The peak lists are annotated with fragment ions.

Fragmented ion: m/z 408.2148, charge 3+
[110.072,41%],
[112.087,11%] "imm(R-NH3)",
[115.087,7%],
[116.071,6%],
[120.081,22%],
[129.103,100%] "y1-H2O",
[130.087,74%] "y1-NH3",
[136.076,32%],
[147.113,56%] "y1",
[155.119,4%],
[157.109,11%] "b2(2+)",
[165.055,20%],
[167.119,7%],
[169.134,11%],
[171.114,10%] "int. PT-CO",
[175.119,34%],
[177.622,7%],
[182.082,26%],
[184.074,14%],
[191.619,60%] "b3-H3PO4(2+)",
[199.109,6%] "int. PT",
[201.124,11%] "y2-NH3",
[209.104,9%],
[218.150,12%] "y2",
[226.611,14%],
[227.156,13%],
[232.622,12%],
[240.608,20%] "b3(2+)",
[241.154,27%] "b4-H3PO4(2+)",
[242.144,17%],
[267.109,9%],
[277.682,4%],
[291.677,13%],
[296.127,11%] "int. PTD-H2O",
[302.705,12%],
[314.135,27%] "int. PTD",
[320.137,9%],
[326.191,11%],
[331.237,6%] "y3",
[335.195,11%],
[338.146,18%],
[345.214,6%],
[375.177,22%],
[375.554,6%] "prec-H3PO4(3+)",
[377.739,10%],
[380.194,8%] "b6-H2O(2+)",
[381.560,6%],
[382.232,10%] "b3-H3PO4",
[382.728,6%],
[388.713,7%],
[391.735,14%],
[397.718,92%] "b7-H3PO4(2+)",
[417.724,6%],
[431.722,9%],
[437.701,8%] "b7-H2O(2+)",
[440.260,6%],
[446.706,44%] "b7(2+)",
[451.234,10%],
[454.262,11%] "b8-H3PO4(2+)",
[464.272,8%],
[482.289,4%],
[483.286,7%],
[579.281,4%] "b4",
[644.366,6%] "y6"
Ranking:
#1 RRS[Phospho]VPTDLAK (prob. 0.99)
Formula: C48H88N17O18P; Precursor error: -0.4 ppm; Share of listed intensity explained: 56%; Bonds covered: 6 of 9; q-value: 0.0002; From protein: RING-type domain-containing protein (NCU02112, Q7SDM2); Protein positions: 1454-1463; Precursor neutral mass: 1221.623 Da

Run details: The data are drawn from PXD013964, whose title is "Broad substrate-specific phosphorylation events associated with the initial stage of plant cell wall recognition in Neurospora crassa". Origin (species): Neurospora crassa. The sample: strain: FGSC 2489; genotype: wild type; medium: Vogel's salts, pre-grown on 2% sucrose; treatment: cellobiose; dose: 0.5%; time: 2 minute; extract: IMAC phosphopeptide enrichment. Proteolysis was carried out with trypsin. Acquired on Q Exactive.